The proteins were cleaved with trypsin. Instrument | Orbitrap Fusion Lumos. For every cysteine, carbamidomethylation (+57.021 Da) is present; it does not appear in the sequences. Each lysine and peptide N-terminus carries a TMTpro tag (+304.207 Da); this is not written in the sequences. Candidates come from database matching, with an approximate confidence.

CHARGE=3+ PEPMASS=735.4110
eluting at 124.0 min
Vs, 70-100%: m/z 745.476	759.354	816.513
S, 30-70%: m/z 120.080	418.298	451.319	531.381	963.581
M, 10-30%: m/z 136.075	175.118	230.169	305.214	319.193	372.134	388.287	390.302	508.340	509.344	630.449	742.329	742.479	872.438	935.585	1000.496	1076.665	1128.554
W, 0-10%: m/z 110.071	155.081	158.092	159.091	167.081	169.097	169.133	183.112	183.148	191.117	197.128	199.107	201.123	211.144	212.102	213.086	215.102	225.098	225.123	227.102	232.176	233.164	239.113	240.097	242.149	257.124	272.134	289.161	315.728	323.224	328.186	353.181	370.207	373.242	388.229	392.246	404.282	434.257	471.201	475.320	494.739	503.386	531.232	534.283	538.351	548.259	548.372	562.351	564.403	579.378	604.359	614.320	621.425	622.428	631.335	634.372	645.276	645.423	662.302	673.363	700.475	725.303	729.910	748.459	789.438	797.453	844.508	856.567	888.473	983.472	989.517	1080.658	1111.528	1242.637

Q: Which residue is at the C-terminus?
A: R, that is, arginine.

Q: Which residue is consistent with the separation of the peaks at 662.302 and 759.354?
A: The gap is 97.052, which matches proline (P), residue mass 97.053.

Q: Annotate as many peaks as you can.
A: 120.080 [imm F]; 158.092 [y1-17]; 175.118 [y1]; 183.148 [int. LP-28]; 211.144 [int. LP]; 212.102 [int. PN]; 215.102 [int. VD]; 242.149 [int. LQ]; 257.124 [int. QQ]; 272.134 [y2-17]; 289.161 [y2]; 305.214 [intact tag]; 328.186 [int. IVD]; 370.207 [int. LQQ]; 372.134 [int. PNC]; 388.229 [y3]; 390.302 [a1]; 418.298 [b1]; 471.201 [int. PNCV]; 503.386 [a2]; 531.232 [y4-17]; 531.381 [b2]; 548.259 [y4]; 630.449 [b3]; 645.276 [y5-17]; 662.302 [y5]; 742.329 [y6-17]; 745.476 [b4]; 759.354 [y6]; 816.513 [b5]; 872.438 [y7]; 935.585 [a6]; 963.581 [b6]; 983.472 [y8-17]; 1000.496 [y8]; 1076.665 [b7]; 1111.528 [y9-17]; 1128.554 [y9]

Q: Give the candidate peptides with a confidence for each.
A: LIVDAFLQQLPNCVNR
Est. probability: 99%

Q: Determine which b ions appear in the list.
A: b1, b2, b3, b4, b5, b6 and b7.

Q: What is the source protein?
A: Regulator of nonsense transcripts 2 (Upf2, A2AT37), residues 564 to 579.